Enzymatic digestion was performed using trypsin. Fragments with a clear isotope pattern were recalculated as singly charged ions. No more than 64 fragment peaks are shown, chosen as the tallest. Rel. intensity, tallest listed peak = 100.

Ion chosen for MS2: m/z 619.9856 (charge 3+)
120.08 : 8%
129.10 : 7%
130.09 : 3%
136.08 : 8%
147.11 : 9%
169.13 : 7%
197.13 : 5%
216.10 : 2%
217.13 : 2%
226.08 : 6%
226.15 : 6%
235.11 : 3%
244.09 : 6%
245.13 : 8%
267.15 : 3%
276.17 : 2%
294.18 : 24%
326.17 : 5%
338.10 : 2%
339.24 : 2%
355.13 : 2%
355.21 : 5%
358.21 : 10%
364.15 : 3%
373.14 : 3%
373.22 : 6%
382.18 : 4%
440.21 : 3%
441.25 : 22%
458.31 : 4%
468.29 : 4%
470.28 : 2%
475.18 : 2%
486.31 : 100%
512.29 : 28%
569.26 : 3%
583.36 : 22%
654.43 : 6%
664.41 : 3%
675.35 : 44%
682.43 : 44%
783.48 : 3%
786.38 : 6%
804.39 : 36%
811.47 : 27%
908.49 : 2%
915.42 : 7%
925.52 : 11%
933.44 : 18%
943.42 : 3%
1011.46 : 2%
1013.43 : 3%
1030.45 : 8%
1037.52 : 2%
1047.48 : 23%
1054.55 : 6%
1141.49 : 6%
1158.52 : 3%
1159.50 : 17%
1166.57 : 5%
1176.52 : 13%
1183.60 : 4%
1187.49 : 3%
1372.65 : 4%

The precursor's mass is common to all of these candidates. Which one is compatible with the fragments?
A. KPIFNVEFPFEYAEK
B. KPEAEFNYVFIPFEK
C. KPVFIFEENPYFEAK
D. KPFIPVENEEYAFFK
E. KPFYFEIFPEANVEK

Option: D; peptide: KPFIPVENEEYAFFK.

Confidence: 0.99
Assigned peaks: 486.31 (b4+), 675.35 (y5+), 682.43 (b6+), 804.39 (y6+), 512.29 (y4+), 811.47 (b7+), 294.18 (y2+), 1047.48 (y8+), 583.36 (b5+), 441.25 (y3+), 933.44 (y7+), 1159.50 (y9-NH3+), 1176.52 (y9+), 925.52 (b8+), 358.21 (internal-PFI), 147.11 (y1+), 245.13 (internal-PF), 1030.45 (y8-NH3+), 136.08 (imm. Y), 120.08 (imm. F), 169.13 (internal-PV-CO), 915.42 (y7-H2O+), 129.10 (y1-H2O+), 654.43 (a6+), 786.38 (y6-H2O+), 226.15 (b2+), 1054.55 (b9+), 244.09 (internal-EN), 226.08 (internal-EN-H2O), 373.22 (b3+), 355.21 (b3-H2O+), 1166.57 (b10-NH3+), 326.17 (internal-PVE), 197.13 (internal-PV), 458.31 (a4+), 1183.60 (b10+), 382.18 (internal-YAF), 468.29 (b4-H2O+), 1372.65 (y11+), 373.14 (internal-ENE), 364.15 (internal-EYA), 130.09 (y1-NH3+), 440.21 (internal-PVEN), 1158.52 (y9-H2O+), 783.48 (a7+), 569.26 (internal-PVENE), 235.11 (internal-YA), 664.41 (b6-H2O+), 355.13 (internal-ENE-H2O), 908.49 (b8-NH3+), 217.13 (internal-PF-CO), 216.10 (internal-EN-CO), 276.17 (y2-H2O+)